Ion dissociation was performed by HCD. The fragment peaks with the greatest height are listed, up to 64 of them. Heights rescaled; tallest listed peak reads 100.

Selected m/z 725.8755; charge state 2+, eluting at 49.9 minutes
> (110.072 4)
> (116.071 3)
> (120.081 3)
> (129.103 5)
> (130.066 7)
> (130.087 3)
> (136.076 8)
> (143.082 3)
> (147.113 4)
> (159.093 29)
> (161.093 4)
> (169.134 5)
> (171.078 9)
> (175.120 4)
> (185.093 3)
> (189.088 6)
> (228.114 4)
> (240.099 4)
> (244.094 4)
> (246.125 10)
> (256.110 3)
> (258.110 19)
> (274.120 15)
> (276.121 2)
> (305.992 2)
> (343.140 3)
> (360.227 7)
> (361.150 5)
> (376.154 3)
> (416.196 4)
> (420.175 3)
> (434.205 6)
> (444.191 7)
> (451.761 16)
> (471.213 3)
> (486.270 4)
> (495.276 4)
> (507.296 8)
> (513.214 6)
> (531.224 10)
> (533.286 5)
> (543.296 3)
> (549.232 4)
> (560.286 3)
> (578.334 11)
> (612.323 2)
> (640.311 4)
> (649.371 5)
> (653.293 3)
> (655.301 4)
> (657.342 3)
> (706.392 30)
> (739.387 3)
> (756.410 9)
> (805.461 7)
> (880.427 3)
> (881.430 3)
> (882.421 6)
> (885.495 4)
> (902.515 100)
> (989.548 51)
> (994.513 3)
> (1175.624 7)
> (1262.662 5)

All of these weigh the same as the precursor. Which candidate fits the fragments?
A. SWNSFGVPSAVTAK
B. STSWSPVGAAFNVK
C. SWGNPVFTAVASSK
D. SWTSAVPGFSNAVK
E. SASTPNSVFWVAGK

B
b and y ions matched in the spectrum: 2 for A, 16 for B, 2 for C, 4 for D and 1 for E.

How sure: 0.99
Peak annotations: 120.081 (Imm-F), 129.103 (y1-H2O), 130.087 (y1-NH3), 143.082 (int(AA)), 147.113 (y1), 159.093 (Imm-W), 161.093 (a2), 171.078 (b2-H2O), 185.093 (int(SP)), 189.088 (b2), 246.125 (int(SW-CO)), 256.110 (int(SW-H2O)), 258.110 (b3-H2O), 274.120 (int(SW)), 276.121 (b3), 343.140 (int(SWS-H2O)), 360.227 (y3), 361.150 (int(SWS)), 444.191 (b4-H2O), 451.761 (y9 2+), 486.270 (y10-H2O 2+), 495.276 (y10 2+), 507.296 (y4), 531.224 (b5-H2O), 543.296 (int(PVGAAF)), 549.232 (b5), 578.334 (y5), 649.371 (y6), 706.392 (y7), 805.461 (y8), 885.495 (y9-NH3), 902.515 (y9), 989.548 (y10), 1175.624 (y11), 1262.662 (y12)